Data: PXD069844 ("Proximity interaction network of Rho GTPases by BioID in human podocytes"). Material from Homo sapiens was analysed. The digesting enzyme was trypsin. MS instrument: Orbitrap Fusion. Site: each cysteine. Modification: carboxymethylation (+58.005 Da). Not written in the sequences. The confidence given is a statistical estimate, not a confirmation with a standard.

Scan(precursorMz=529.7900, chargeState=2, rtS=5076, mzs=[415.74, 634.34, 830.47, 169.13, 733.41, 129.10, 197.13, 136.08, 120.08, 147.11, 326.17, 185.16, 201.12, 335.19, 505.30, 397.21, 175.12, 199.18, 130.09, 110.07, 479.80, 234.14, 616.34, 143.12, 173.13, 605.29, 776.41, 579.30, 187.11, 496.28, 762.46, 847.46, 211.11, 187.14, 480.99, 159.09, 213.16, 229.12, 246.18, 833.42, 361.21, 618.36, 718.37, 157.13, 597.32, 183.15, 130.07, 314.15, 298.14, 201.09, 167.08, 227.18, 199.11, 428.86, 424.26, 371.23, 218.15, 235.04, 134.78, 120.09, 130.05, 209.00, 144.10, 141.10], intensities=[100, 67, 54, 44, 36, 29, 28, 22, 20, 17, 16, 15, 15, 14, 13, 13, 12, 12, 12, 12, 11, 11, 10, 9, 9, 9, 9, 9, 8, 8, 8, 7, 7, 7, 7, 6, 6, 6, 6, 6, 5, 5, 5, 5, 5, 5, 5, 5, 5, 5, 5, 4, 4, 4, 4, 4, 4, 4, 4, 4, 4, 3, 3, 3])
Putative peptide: [Formyl]-TVPVEAVTSK - fair, 80% or T[Formyl]VPVEAVTSK - speculative, 5%
The fragments leave the site open.
Protein: Src substrate cortactin (CTTN, Q14247); Residues: 337-346; Species: Homo sapiens; Neutral mass: 1057.565 Da
Labelled peaks (first sequence): y8²⁺ at 415.74, y6 at 634.34, y8 at 830.47, internal-VP-CO at 169.13, y7 at 733.41, y1-H2O at 129.10, internal-VP at 197.13, y1 at 147.11, b3 at 326.17, a2 at 201.12, y3 at 335.19, y5 at 505.30, internal-PVEA at 397.21, y1-NH3 at 130.09, y2 at 234.14, y6-H2O at 616.34, internal-PVEAV at 496.28, b2-H2O at 211.11, b2 at 229.12, internal-EA at 201.09, b1 at 130.05